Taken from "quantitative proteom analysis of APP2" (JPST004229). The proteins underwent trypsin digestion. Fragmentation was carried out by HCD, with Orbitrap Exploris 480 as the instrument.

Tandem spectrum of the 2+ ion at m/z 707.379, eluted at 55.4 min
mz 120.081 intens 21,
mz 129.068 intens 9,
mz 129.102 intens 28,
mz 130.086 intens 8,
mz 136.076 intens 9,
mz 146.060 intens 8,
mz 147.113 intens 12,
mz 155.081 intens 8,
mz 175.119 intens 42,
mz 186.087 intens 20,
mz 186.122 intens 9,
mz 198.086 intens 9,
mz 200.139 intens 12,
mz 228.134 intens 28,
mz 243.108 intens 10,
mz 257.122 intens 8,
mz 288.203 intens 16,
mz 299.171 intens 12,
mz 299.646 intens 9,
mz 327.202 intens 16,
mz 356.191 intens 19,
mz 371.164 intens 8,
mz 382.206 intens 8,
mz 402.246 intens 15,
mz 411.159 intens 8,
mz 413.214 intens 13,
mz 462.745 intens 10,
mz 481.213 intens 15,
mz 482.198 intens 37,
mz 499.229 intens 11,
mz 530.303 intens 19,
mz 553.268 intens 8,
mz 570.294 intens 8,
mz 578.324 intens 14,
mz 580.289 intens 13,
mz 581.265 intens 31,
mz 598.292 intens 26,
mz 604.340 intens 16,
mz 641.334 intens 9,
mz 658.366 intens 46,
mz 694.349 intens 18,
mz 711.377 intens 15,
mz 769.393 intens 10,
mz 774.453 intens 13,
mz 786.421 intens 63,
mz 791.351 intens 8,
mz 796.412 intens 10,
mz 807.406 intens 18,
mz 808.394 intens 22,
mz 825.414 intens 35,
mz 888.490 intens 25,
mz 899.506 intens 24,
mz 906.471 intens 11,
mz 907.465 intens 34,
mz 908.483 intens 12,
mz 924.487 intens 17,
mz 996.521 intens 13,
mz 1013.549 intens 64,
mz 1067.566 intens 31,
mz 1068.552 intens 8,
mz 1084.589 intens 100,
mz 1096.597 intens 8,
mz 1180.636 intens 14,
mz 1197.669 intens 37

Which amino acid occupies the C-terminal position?
R (arginine).

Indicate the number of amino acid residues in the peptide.
It contains 15 residues.

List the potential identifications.
1. QGGAGAGVIAVQETR (highly likely)

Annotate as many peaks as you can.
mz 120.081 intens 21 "?",
mz 129.068 intens 9 "?",
mz 129.102 intens 28 "?",
mz 130.086 intens 8 "?",
mz 136.076 intens 9 "?",
mz 146.060 intens 8 "?",
mz 147.113 intens 12 "?",
mz 155.081 intens 8 "?",
mz 175.119 intens 42 "y1",
mz 186.087 intens 20 "b2",
mz 186.122 intens 9 "?",
mz 198.086 intens 9 "?",
mz 200.139 intens 12 "?",
mz 228.134 intens 28 "?",
mz 243.108 intens 10 "b3",
mz 257.122 intens 8 "?",
mz 288.203 intens 16 "?",
mz 299.171 intens 12 "?",
mz 299.646 intens 9 "?",
mz 327.202 intens 16 "?",
mz 356.191 intens 19 "?",
mz 371.164 intens 8 "b5",
mz 382.206 intens 8 "?",
mz 402.246 intens 15 "?",
mz 411.159 intens 8 "?",
mz 413.214 intens 13 "?",
mz 462.745 intens 10 "?",
mz 481.213 intens 15 "b7-18",
mz 482.198 intens 37 "b7-17",
mz 499.229 intens 11 "b7",
mz 530.303 intens 19 "?",
mz 553.268 intens 8 "?",
mz 570.294 intens 8 "?",
mz 578.324 intens 14 "?",
mz 580.289 intens 13 "?",
mz 581.265 intens 31 "b8-17",
mz 598.292 intens 26 "b8",
mz 604.340 intens 16 "?",
mz 641.334 intens 9 "?",
mz 658.366 intens 46 "?",
mz 694.349 intens 18 "b9-17",
mz 711.377 intens 15 "b9",
mz 769.393 intens 10 "?",
mz 774.453 intens 13 "?",
mz 786.421 intens 63 "?",
mz 791.351 intens 8 "?",
mz 796.412 intens 10 "?",
mz 807.406 intens 18 "?",
mz 808.394 intens 22 "?",
mz 825.414 intens 35 "?",
mz 888.490 intens 25 "?",
mz 899.506 intens 24 "?",
mz 906.471 intens 11 "?",
mz 907.465 intens 34 "?",
mz 908.483 intens 12 "?",
mz 924.487 intens 17 "?",
mz 996.521 intens 13 "?",
mz 1013.549 intens 64 "?",
mz 1067.566 intens 31 "?",
mz 1068.552 intens 8 "?",
mz 1084.589 intens 100 "?",
mz 1096.597 intens 8 "?",
mz 1180.636 intens 14 "?",
mz 1197.669 intens 37 "?"
Probable co-eluting peptide: QNANAVLNVIANLQQQNLR [z=3] - 288.20 (y2), 402.25 (y3), 530.30 (y4), 658.37 (y5), 786.42 (y6), 899.51 (y7), 924.49 (b9), 1013.55 (y8), 1084.59 (y9), 1197.67 (y10)